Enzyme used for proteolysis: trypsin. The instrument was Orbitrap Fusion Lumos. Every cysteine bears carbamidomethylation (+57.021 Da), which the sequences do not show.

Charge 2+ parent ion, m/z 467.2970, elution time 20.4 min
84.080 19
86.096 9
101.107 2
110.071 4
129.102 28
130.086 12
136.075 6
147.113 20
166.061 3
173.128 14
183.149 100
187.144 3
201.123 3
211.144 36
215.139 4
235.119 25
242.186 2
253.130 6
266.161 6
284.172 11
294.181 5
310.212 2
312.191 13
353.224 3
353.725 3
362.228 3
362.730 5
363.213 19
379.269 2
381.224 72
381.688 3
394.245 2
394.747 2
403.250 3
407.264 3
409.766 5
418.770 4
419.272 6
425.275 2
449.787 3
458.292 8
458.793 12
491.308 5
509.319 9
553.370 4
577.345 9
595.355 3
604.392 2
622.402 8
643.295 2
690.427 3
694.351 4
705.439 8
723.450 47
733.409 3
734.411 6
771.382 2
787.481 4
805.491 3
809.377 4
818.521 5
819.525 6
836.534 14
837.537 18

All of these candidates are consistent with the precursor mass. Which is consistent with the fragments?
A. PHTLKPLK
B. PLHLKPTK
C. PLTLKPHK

Pick C, PLTLKPHK.

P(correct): 99%
Annotated peaks: y1 at 147.113 | y2 at 284.172 | y3 at 381.224 | y4 at 509.319 | y5 at 622.402 | y6 at 723.450 | y6^2 at 362.228 | y7 at 836.534 | y7^2 at 418.770 | b2 at 211.144 | b3 at 312.191 | b4 at 425.275 | b5 at 553.370 | b7 at 787.481 | b7^2 at 394.245 | y1-H2O at 129.102 | y1-NH3 at 130.086 | y2-H2O at 266.161 | y3-H2O at 363.213 | y4-H2O at 491.308 | y6-H2O at 705.439 | y6-H2O^2 at 353.224 | y7-H2O at 818.521 | y7-H2O^2 at 409.766 | b3-H2O at 294.181 | b4-H2O at 407.264 | a2 at 183.149 | precursor-H2O^2 at 458.292 | int. LT-CO at 187.144 | int. LT at 215.139 | int. PH at 235.119 | int. LK at 242.186 | K-NH3 immonium at 84.080 | L/I immonium at 86.096 | K immonium at 101.107 | H immonium at 110.071